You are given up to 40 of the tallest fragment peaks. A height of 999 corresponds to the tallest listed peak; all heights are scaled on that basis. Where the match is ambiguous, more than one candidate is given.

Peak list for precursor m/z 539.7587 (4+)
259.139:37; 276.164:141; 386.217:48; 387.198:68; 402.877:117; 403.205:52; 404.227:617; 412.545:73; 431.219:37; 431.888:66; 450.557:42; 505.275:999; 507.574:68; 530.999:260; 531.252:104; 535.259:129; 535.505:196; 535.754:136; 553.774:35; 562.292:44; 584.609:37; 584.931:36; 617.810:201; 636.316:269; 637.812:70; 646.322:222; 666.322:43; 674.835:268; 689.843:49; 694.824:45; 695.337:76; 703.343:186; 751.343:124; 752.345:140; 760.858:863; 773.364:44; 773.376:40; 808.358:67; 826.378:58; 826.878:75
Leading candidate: MQSQRRVYGQGGGDMTQTR
Reliability: 0.99
Modified residues: none
Precursor error: +2.1 ppm
Bond coverage: 7 of 18
Stretches of unproven order: M1-Q10, Q17-R19
Marked peaks: [(259.139, "y2-NH3"), (386.217, "y3-H2O"), (387.198, "y3-NH3"), (404.227, "y3"), (431.219, "b11 3+"), (505.275, "y4"), (507.574, "b14 3+"), (535.259, "p-H2O 4+"), (535.505, "p-NH3 4+"), (535.754, "p-NH3 4+ 13C"), (584.931, "b16 3+"), (617.810, "b10 2+"), (636.316, "y5"), (637.812, "b11-NH3 2+"), (646.322, "b11 2+"), (666.322, "b12-NH3 2+"), (674.835, "b12 2+"), (694.824, "b13-NH3 2+"), (703.343, "b13 2+"), (751.343, "y6"), (752.345, "b14-NH3 2+"), (760.858, "b14 2+"), (808.358, "y7"), (826.378, "b15 2+"), (826.878, "b15 2+ 13C")]

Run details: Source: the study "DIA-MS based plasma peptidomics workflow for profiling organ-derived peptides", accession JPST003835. This one is from Mus musculus. Protease: none. Acquisition was done on timsTOF HT.